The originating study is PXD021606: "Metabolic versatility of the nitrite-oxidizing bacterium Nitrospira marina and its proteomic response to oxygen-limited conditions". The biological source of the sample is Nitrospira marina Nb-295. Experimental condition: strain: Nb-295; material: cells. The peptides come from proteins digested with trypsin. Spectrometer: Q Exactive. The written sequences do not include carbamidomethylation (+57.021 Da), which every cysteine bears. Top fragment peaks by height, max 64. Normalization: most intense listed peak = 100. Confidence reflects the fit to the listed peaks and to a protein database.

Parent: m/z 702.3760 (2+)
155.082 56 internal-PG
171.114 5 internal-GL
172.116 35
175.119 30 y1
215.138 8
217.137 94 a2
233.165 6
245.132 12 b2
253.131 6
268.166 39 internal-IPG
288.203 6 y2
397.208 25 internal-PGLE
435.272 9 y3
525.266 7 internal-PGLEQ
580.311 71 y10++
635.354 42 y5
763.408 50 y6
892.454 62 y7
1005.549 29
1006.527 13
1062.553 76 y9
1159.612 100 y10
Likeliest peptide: MIPGLEQAEFLR
Reliability: confident
Next best: nothing close
Chemical formula: C63H102N16O18S; Calculated monoisotopic mass: 1402.7279 Da; Matched intensity: 88%; Cleavages seen: 8 of 11; From protein: Methylenetetrahydrofolate--tRNA-(uracil-5-)-methyltransferase TrmFO (trmFO, A0A0K2G6Q1); Precursor neutral mass: 1402.737 Da